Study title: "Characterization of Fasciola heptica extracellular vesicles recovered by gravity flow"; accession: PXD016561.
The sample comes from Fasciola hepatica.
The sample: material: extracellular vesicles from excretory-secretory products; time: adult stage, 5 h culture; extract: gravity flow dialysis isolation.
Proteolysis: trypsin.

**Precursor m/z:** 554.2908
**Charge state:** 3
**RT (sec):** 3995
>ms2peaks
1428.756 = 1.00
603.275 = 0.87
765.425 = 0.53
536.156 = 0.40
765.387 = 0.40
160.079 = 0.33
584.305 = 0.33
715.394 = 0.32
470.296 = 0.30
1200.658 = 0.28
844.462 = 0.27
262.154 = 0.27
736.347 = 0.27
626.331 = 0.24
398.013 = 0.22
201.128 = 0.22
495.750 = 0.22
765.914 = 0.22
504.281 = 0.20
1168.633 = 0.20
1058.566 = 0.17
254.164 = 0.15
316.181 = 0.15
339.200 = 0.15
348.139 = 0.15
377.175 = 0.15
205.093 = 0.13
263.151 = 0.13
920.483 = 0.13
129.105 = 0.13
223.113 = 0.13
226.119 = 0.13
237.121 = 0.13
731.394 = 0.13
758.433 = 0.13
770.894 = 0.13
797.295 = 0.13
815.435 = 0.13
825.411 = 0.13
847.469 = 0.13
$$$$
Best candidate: MTDIIDKLKPEDSR
Posterior probability: 99%
Modified residues: none | Theoretical neutral mass: 1659.8502 Da | Bonds covered: 7 of 13 | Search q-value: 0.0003 | Taxon: Fasciola hepatica | Measured neutral mass: 1659.851 Da | Order not shown by the fragments: D3-I4, I5-K7, L8-K9, P10-E11, S13-R14
Peak labels: y2 at 262.15 | y3 at 377.18 | y5 at 603.28 | y7 at 844.46 | y10 at 1200.66 | y12 at 1428.76 | y13^2 at 765.43 | internal IIDK at 470.30